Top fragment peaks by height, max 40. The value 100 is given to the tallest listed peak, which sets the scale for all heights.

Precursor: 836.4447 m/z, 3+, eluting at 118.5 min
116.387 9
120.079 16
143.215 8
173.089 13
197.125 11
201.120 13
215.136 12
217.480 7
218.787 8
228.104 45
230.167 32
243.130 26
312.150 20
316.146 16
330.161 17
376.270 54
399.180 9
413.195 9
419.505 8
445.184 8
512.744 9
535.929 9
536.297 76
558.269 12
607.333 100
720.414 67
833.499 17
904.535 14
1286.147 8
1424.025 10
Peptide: LESLDISNTSITDITALLAC(cam)K(tmt)
ID confidence: 90%
Alternative assignments: nothing close
Modified residues: carbamidomethylation on C20 and a TMT 6/10/11-plex tag on K21; Calculated monoisotopic mass: 2506.3403 Da; Precursor error: -11.2 ppm; Cleavages seen: 9 of 20; Organism: Mus musculus; Observed mass: 2506.312 Da; Residues whose order the peaks leave open: L1-E2, L4-D5, I6-T15
Fragment matches: 173.089 is int. TA; 201.120 is int. SL; 215.136 is a2; 230.167 is intact tag; 243.130 is b2; 312.150 is b3-H2O; 316.146 is int. SLD; 330.161 is b3; 376.270 is y1; 445.184 is int. ESLD; 536.297 is y2; 558.269 is b5; 607.333 is y3; 720.414 is y4; 833.499 is y5; 904.535 is y6

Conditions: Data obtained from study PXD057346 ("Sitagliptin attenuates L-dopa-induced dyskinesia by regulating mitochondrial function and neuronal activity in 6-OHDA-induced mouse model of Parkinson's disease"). Biological source: Mus musculus. Digestion was done with trypsin. Which instrument and fragmentation? Orbitrap Exploris 240 and HCD.